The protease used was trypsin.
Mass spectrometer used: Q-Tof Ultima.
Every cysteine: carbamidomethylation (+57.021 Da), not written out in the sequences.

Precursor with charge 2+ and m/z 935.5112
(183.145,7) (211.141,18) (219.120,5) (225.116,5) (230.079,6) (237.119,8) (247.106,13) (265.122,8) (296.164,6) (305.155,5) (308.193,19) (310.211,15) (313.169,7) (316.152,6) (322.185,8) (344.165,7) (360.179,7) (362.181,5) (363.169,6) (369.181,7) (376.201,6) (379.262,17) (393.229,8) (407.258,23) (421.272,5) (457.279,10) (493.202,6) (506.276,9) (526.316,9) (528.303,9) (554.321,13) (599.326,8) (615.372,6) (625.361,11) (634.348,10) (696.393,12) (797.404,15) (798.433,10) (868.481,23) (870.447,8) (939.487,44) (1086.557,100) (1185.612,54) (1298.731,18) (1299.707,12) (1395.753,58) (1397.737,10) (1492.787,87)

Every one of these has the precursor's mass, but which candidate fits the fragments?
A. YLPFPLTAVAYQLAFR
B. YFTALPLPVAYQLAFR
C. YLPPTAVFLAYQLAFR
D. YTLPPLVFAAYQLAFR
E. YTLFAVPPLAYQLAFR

Chosen: D (YTLPPLVFAAYQLAFR). Matched b and y ions stand at 3 for A, 3 for B, 4 for C, 8 for D and 4 for E.

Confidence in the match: high
Ion assignments:
a2	237.119
b2-H2O	247.106
b2	265.122
y2-NH3	305.155
PLV internal	310.211
y2	322.185
y3-NH3	376.201
y3	393.229
PLVF internal	457.279
y7	868.481
y8	939.487
y9	1086.557
y11	1298.731
y12	1395.753